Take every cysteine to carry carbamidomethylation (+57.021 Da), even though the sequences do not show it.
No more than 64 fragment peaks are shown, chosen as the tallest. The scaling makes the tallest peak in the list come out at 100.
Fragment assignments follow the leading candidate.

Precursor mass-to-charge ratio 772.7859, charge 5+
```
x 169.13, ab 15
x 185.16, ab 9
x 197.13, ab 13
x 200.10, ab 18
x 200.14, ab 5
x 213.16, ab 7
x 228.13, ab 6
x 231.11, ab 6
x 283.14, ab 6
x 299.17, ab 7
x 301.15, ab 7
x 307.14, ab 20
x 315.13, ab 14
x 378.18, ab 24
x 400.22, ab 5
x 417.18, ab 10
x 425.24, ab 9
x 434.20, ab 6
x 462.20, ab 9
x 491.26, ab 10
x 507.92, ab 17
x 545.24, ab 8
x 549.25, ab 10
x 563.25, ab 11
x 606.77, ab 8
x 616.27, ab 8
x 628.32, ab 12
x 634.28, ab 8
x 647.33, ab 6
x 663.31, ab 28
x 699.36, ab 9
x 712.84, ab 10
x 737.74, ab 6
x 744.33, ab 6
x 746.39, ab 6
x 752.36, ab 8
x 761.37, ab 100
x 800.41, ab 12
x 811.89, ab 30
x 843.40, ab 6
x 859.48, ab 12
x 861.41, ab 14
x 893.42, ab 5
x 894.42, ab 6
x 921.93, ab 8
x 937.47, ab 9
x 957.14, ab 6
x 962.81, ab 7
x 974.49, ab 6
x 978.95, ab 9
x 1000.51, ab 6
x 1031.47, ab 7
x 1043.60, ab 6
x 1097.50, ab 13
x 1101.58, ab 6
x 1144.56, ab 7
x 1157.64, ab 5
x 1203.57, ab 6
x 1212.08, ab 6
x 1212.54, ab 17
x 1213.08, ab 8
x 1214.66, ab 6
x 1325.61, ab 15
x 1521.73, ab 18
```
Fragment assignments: y2 307.14 | y3 378.18 | y4 491.26 | y5 628.32 | y6 699.36 | y7 800.41 | y8 937.47 | y9 1097.50 | y9^2+ 549.25 | y10^2+ 606.77 | y11 1325.61 | y11^2+ 663.31 | y12^2+ 712.84 | y13 1521.73 | y13^2+ 761.37 | y13^3+ 507.92 | y14^2+ 811.89 | y15^2+ 893.42 | y16^2+ 921.93 | y17^2+ 978.95 | y22^2+ 1212.08 | y26^3+ 962.81 | y27^3+ 1000.51 | b3 200.10 | b4 315.13 | b5 462.20 | b6 563.25 | b7 634.28 | b9 861.41 | b10 974.49 | y13-18^2+ 752.36 | y22-17^2+ 1203.57 | b6-18 545.24 | b7-18 616.27 | b8-18 744.33 | b9-18 843.40 | a5 434.20 | int PV-28 169.13 | int VI-28 185.16 | int PV 197.13 | int QV-28 200.14 | int VI 213.16 | int QV 228.13 | int PGQ 283.14 | int AQV 299.17 | int TAQ 301.15 | int TAQV 400.22 | int PVLD 425.24
Match: GAADFTAQVIVLNHPGQIANGYTPVLDCHTAHIACK
Estimated probability: 99%
Elemental formula: C169H263N49O51S2
Theoretical neutral mass: 3858.8934 Da
Mass error: -0.1 ppm
Intensity explained: 83%
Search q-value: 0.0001
Observed mass: 3858.893 Da
Order not fixed by the main ion series: G1-A3, Q8-V9, V11-H14, P15-A19, C35-K36

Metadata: The sample was prepared from Drosophila melanogaster. Experimental condition: material: ovary; genotype: transgenic Zucchini-TurboID; treatment: bait: Zucchini-TurboID; extract: streptavidin-enriched biotinylated peptides. Proteolysis: trypsin. Instrument and fragmentation method: Orbitrap Eclipse, HCD.